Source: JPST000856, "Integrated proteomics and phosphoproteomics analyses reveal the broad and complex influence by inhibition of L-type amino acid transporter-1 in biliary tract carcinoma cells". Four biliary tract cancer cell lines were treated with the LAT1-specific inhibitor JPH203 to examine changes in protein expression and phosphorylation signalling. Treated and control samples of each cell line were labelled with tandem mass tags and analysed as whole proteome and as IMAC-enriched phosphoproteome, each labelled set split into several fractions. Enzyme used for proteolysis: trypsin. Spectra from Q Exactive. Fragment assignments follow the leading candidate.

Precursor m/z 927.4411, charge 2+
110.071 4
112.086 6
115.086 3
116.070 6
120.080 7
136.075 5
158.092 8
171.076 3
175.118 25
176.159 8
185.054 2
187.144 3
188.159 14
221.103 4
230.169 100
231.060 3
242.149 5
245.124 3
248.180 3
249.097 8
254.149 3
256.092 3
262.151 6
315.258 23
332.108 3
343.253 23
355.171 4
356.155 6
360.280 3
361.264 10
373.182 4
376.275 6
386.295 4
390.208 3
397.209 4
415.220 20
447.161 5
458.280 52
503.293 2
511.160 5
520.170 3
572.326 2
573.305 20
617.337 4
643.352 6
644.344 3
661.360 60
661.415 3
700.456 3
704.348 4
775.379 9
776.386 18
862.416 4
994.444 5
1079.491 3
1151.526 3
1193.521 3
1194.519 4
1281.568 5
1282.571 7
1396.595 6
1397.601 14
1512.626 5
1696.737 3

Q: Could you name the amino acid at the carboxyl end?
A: R, arginine.

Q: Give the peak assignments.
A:
ion	m/z
R-NH3 immonium	112.086
y1-NH3	158.092
y1	175.118
whole tag	230.169
int. N[Deamidated]D	231.060
int. LQ	242.149
y2-NH3	245.124
y2	262.151
a1	315.258
int. TDD	332.108
b1	343.253
y3-NH3	373.182
y3	390.208
b2	458.280
y4	503.293
b3	573.305
y6-H2O	643.352
y6	661.360
b4	704.348
b5	775.379
y7	776.386
b6	862.416
y10	1079.491
b9	1193.521
b9 isotope	1194.519
y12	1281.568
y12 isotope	1282.571
y13	1396.595

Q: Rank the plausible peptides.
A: {"[TMT6plex]-LN[Deamidated]DMASTDDGTLQSR": "near certain, 99%"}

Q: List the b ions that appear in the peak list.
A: b1, b2, b3, b4, b5, b6 and b9.

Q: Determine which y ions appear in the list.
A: y1, y2, y3, y4, y6, y7, y10, y12 and y13.